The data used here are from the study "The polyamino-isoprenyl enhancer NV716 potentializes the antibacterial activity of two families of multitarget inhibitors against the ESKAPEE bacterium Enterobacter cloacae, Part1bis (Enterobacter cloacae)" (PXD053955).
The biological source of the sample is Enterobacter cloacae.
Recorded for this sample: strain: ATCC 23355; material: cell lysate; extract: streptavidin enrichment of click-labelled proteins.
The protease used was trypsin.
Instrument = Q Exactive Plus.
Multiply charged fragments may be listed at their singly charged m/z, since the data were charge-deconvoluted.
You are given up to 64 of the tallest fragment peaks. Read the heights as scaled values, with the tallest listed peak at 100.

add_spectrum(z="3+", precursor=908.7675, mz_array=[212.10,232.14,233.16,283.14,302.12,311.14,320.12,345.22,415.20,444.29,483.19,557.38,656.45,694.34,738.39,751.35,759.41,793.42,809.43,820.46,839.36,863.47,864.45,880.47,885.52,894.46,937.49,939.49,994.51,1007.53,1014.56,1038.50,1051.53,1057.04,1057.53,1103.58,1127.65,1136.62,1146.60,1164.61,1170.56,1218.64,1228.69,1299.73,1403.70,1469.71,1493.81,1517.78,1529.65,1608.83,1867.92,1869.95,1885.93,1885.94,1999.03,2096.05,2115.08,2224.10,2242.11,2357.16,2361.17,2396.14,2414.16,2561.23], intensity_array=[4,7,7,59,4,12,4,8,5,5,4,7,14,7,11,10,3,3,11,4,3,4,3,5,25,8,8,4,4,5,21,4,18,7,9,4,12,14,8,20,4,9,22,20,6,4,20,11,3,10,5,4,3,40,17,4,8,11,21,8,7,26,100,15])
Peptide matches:
1. YFGDENINYDH[Carbamidomethyl]ATLEGGDVLVIGR, probability 80%
2. YFGDENINYD[Carbamidomethyl]HATLEGGDVLVIGR, probability 10%
Precursor neutral mass: 2723.281 Da
Identified fragments (first sequence): 232.14 y2, 345.22 y3, 444.29 y4, 557.38 y5, 656.45 y6, 885.52 y9, 1014.56 y10, 1127.65 y11, 1228.69 y12, 1299.73 y13, 1493.81 y14, 1608.83 y15, 1885.94 y17, 1999.03 y18, 1057.04 y19^2, 2242.11 y20, 2357.16 y21, 2414.16 y22, 2561.23 y23, 311.14 b2, 483.19 b4, 839.36 b7, 1867.92 y17-H2O, 2096.05 y19-NH3, 2224.10 y20-H2O, 1170.56 y21-NH3^2, 2396.14 y22-H2O, 283.14 a2, 320.12 internal FGD